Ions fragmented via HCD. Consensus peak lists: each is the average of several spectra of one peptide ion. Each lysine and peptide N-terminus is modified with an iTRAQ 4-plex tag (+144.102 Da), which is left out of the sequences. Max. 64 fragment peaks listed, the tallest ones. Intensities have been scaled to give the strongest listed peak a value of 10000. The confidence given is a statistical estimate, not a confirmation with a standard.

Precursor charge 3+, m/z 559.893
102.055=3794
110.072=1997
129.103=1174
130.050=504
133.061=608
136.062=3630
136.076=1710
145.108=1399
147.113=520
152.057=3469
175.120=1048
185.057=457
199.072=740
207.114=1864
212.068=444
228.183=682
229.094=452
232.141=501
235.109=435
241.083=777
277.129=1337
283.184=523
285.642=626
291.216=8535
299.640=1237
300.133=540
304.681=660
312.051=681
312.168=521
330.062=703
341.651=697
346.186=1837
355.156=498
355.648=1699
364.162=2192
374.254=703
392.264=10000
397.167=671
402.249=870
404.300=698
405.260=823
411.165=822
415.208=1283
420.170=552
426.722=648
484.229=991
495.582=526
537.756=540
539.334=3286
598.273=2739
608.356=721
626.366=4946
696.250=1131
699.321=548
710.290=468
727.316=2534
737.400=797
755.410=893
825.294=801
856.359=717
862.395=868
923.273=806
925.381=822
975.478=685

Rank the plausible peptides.
SNS(ph)S(ph)NEESFTK
Est. probability: 99%

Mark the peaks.
291.216 y1, 392.264 y2, 539.334 y3, 626.366 y4, 755.410 y5, 232.141 b1, 346.186 b2, 923.273 b6, 374.254 y2-H2O, 608.356 y4-H2O, 304.681 y4-H2O²⁺, 737.400 y5-H2O, 415.208 b3-H3PO4, 696.250 b5-H3PO4, 825.294 b6-H3PO4, 207.114 SF-CO internal, 235.109 SF internal, 102.055 imm. E, 145.108 whole tag

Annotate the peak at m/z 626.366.
The peak at m/z 626.366 is y4: the last 4 residues (SFTK), charge 1+.

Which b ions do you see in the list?
b1, b2 and b6.